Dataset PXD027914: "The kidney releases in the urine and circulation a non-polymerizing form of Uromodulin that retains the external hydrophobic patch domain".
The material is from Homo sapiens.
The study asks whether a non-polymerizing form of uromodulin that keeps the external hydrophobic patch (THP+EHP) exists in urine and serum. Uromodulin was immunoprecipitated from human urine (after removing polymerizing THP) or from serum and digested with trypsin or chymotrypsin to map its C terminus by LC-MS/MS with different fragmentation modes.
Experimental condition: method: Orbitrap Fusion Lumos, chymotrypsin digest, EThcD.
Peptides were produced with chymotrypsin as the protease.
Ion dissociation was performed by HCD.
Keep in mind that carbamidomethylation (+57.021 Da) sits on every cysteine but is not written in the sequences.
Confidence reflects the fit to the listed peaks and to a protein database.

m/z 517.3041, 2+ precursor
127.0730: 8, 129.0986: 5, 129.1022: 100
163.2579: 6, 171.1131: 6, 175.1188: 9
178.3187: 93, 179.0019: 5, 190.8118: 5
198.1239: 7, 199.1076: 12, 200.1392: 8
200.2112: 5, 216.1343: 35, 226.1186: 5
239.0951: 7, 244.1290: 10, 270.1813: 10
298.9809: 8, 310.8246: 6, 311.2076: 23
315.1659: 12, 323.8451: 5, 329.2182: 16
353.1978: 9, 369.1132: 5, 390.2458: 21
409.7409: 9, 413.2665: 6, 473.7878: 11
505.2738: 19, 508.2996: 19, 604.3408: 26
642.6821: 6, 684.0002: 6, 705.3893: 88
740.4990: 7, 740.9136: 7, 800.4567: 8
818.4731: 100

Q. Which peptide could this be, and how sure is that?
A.
1. SKLTVDKSR: 99%

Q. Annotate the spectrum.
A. 175.1188 y1 | 198.1239 b2-H2O | 199.1076 b2-NH3 | 216.1343 b2 | 244.1290 internal DK | 311.2076 b3-H2O | 329.2182 b3 | 353.1978 y6++ | 390.2458 y3 | 409.7409 y7++ | 473.7878 y8++ | 505.2738 y4 | 508.2996 prec-H2O++ | 604.3408 y5 | 705.3893 y6 | 800.4567 y7-H2O | 818.4731 y7